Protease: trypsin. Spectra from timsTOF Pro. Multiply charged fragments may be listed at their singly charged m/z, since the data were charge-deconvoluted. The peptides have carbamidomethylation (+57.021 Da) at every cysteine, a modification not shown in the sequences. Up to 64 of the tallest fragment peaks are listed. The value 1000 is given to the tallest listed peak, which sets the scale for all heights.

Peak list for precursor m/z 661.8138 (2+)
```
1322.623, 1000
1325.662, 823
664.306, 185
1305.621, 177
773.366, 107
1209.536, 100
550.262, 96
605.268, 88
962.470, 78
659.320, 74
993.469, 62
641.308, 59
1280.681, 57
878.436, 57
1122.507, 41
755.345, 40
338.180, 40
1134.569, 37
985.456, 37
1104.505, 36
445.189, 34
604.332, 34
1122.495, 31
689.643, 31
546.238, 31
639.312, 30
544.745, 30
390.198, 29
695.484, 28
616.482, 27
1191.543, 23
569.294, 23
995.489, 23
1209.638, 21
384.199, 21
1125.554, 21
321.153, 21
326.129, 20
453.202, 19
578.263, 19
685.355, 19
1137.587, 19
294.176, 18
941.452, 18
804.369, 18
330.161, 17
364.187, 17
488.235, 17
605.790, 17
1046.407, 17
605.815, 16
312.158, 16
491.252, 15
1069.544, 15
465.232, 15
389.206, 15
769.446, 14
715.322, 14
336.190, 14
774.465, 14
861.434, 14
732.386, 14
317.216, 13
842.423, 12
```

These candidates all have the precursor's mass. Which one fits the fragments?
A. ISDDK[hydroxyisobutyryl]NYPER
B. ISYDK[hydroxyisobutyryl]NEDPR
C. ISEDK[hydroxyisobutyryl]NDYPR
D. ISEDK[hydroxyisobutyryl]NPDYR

Candidate D: ISEDK[hydroxyisobutyryl]NPDYR. Matched b and y ion counts: 3 for A, 4 for B, 11 for C and 14 for D.

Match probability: 0.90
Peak identities: 312.16 b3-H2O, 321.15 y2-NH3, 330.16 b3, 338.18 y2, 445.19 b4, 453.20 y3, 488.24 y7-H2O^2, 546.24 internal SEDK[hydroxyisobutyryl], 550.26 y4, 605.27 y9^2, 641.31 b5-H2O, 659.32 b5, 664.31 y5, 755.35 b6-H2O, 773.37 b6, 878.44 y6, 985.46 b8, 993.47 y7, 1104.51 y8-H2O, 1122.51 y8, 1191.54 y9-H2O, 1209.54 y9, 1322.62 prec